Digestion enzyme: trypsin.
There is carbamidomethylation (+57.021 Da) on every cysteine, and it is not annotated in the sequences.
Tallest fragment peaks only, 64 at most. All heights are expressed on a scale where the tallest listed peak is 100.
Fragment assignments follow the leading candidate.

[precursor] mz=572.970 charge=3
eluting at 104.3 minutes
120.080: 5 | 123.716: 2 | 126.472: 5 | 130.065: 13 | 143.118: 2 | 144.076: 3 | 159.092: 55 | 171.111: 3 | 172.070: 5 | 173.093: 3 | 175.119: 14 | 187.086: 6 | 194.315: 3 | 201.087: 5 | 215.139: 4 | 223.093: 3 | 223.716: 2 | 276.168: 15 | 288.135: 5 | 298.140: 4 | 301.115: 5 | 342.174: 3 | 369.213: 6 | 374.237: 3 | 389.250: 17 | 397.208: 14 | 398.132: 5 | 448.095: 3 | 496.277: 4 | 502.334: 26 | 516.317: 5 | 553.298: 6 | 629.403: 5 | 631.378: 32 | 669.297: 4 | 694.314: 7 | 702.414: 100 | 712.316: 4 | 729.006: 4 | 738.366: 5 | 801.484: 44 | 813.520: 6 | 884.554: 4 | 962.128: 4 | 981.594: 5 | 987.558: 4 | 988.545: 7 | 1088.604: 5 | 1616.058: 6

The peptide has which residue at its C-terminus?
Residue: arginine (R).

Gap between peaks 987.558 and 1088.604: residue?
They sit 101.046 apart, and that matches threonine (T) (residue mass 101.048).

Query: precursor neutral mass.
Result 1715.888 Da; calc: (m/z − 1.00728) × 3.

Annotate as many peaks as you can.
175.119 is y1 +R, 276.168 is y2 +T, 389.250 is y3 +L, 502.334 is y4 +L, 631.378 is y5 +E, 702.414 is y6 +A, 801.484 is y7 +V, 987.558 is y8 +W, 1088.604 is y9 +T, 172.070 is b2 +NG, 398.132 is b5-NH3, 712.316 is b8-H2O, 144.076 is a2, 143.118 is int. VA-CO, 171.111 is int. VA, 173.093 is int. AE-CO, 201.087 is int. AE, 215.139 is int. IT, 288.135 is int. TW, 301.115 is int. GDGA, 159.092 is W immonium

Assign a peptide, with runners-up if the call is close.
NGDGAITTWVAELLTR, 99%